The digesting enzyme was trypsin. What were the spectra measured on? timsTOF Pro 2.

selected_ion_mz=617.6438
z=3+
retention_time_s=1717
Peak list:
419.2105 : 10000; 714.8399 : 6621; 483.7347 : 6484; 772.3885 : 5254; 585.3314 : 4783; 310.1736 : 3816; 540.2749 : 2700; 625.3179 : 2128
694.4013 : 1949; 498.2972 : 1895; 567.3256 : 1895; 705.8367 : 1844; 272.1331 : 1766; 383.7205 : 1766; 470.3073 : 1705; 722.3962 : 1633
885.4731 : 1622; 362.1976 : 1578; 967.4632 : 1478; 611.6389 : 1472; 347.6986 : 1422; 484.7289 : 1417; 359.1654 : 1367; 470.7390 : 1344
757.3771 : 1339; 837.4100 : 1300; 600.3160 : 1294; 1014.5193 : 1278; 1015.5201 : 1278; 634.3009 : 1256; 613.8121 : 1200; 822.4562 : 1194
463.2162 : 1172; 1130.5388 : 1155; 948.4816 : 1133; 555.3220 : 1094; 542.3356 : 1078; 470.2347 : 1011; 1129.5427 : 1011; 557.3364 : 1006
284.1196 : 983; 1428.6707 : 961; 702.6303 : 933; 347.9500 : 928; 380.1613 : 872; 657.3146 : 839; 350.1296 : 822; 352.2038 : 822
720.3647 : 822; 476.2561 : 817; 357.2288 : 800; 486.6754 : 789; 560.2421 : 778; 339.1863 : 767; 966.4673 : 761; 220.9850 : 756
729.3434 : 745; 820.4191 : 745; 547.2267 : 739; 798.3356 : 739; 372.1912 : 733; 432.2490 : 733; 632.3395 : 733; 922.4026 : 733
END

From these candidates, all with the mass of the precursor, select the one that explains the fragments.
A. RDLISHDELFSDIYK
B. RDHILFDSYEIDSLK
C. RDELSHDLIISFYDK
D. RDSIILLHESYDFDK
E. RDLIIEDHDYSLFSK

A, that is, RDLISHDELFSDIYK. A count of matched b and y ions gives 18 for A, 1 for B, 6 for C, 3 for D and 2 for E.

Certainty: very high
Fragment annotation: 272.1331 -> b2, 310.1736 -> y2, 357.2288 -> a3, 419.2105 -> b7^2, 463.2162 -> LFSD internal, 470.3073 -> a4, 483.7347 -> b8^2, 498.2972 -> b4, 540.2749 -> b9^2, 557.3364 -> a5, 567.3256 -> b5-H2O, 585.3314 -> b5, 611.6389 -> prec-H2O^3, 613.8121 -> b10^2, 625.3179 -> y5, 694.4013 -> a6, 705.8367 -> b12-H2O^2, 714.8399 -> b12^2, 722.3962 -> b6, 772.3885 -> y6, 837.4100 -> b7, 885.4731 -> y7, 966.4673 -> b8, 1014.5193 -> y8, 1015.5201 -> y8 13C, 1129.5427 -> y9, 1130.5388 -> y9 13C, 1428.6707 -> b12